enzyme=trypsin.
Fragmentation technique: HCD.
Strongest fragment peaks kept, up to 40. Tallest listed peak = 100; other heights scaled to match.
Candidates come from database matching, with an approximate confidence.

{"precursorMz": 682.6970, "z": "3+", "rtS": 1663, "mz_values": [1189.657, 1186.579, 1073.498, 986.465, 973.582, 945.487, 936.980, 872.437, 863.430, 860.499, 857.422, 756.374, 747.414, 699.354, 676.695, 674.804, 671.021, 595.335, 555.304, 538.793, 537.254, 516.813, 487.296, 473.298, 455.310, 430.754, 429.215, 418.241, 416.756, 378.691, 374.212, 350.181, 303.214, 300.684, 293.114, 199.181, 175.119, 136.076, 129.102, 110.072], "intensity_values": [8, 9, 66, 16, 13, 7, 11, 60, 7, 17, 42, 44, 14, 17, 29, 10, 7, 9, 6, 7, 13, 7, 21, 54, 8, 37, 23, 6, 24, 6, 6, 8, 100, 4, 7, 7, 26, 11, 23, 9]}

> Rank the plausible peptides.
RGLKYELISETGGSHDKR
Conf.: 0.99

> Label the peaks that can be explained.
y1 175.119 | y2 303.214 | y3 418.241 | y4 555.304 | y6 699.354 | y6++ 350.181 | y7 756.374 | y7++ 378.691 | y8 857.422 | y8++ 429.215 | y9 986.465 | y10 1073.498 | y10++ 537.254 | y11 1186.579 | y17++ 945.487 | b4 455.310 | b6 747.414 | b6++ 374.212 | b7 860.499 | b7++ 430.754 | b8 973.582 | b8++ 487.296 | b10 1189.657 | b10++ 595.335 | b16++ 872.437 | y17-NH3++ 936.980 | b5-H2O++ 300.684 | b16-H2O++ 863.430 | precursor-H2O+++ 676.695 | int(YE) 293.114 | Imm-H 110.072 | Imm-Y 136.076